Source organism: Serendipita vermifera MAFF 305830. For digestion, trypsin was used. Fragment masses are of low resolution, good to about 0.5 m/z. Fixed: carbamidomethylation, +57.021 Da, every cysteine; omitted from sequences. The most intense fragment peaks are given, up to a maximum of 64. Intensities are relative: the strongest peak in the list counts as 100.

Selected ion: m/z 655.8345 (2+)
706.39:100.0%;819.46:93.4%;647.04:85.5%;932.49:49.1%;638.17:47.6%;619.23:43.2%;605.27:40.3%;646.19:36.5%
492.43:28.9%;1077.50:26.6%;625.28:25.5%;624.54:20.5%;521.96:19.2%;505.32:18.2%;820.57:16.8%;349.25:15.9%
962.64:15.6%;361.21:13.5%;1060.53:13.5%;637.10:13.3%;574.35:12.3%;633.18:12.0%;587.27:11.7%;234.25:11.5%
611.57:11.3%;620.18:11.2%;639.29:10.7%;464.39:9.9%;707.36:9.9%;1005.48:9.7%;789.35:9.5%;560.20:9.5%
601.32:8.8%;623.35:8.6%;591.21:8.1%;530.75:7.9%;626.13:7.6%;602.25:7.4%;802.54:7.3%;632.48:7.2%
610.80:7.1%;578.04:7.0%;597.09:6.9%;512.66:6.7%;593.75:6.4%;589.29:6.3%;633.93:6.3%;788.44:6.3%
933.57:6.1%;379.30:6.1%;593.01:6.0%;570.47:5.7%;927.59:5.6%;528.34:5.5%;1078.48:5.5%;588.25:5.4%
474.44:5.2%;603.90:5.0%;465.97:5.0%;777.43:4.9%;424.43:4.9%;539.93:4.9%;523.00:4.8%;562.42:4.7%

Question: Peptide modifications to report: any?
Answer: Nope.

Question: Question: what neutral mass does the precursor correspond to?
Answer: 1309.654 Da, found by subtracting 1.00728 from the m/z and multiplying the difference by 2.

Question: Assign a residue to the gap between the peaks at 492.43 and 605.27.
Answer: They sit 112.84 apart, and that matches leucine or isoleucine (L/I) (residue mass 113.08).

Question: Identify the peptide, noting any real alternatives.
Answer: YSQILSNGVDSK
ID confidence: confident

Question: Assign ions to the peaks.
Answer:
y2 234.25
y3 349.25
y5 505.32
y6 619.23
y7 706.39
y8 819.46
y9 932.49
y11^2 574.35
b3 379.30
b4 492.43
b5 605.27
b9 962.64
b10 1077.50
y6-H2O 601.32
y8-NH3 802.54
y10-H2O^2 521.96
b3-H2O 361.21
b4-H2O 474.44
b5-H2O 587.27
b7-H2O 788.44
b7-NH3 789.35
a4 464.39
y10 or b10-NH3 1060.53
precursor-H2O^2 647.04
y6+i 620.18
y7+i 707.36
y8+i 820.57
y9+i 933.57
b10+i 1078.48

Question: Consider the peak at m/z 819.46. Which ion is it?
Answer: m/z 819.46 is due to y8, that is, the last 8 residues (LSNGVDSK), charge 1+.

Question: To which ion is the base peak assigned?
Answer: Peak at m/z 706.39, assigned y7: the last 7 residues (SNGVDSK), charge 1+.

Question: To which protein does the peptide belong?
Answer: 40S ribosomal protein S18 (M408DRAFT_328230, A0A0C2XP24), residues 98 to 109.